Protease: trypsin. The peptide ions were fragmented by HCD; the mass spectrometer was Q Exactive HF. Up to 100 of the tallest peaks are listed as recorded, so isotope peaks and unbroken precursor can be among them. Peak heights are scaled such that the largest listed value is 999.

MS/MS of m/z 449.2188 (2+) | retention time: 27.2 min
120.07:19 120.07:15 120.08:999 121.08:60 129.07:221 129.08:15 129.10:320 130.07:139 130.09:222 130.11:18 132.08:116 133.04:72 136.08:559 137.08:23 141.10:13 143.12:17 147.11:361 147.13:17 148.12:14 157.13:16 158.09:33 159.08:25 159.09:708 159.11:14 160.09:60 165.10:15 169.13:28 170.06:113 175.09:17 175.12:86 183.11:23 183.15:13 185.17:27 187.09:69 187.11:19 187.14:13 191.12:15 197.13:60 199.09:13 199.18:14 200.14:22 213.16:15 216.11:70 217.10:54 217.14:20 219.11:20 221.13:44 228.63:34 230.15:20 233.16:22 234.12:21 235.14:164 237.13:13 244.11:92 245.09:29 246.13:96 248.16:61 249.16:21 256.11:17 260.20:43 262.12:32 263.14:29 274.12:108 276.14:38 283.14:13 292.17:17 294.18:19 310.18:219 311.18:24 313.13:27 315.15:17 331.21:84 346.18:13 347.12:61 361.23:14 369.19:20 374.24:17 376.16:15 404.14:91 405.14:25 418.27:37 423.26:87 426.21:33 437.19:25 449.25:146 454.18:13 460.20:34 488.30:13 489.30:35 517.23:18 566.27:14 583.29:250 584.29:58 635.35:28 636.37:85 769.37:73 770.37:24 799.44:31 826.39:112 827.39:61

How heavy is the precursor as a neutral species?
Taking the proton mass 1.00728 off the m/z and then multiplying by 2 gives 896.423 Da.

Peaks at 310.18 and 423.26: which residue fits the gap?
The interval measures 113.08 and matches leucine or isoleucine (L/I), residue mass 113.08.

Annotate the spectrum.
- imm. W, 159.09
- imm. Y, 136.08
- y1, 147.11
- y1-H2O, 129.10
- y4, 583.29
- y1-NH3, 130.09
- b2, 129.07
- y2, 310.18
- y6, 826.39
- internal GWC(+57.02), 404.14
- y3, 423.26
- y5, 769.37
- imm. C(cam), 133.04
- y6 isotope, 827.39
- imm. W isotope, 160.09
- y4 isotope, 584.29
- internal WC(+57.02)L, 460.20
- internal C(+57.02)LY, 437.19
- internal GWC(+57.02) isotope, 405.14
- y5 isotope, 770.37
- y2 isotope, 311.18
- imm. Y isotope, 137.08
- y1-H2O isotope, 130.11
- internal GWC(+57.02)L, 517.23
- y2-H2O, 292.17
- b3, 315.15
- y4-NH3, 566.27
- y1 isotope, 148.12

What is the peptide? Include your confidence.
#1 AGWC(+57.02)LYK [99%]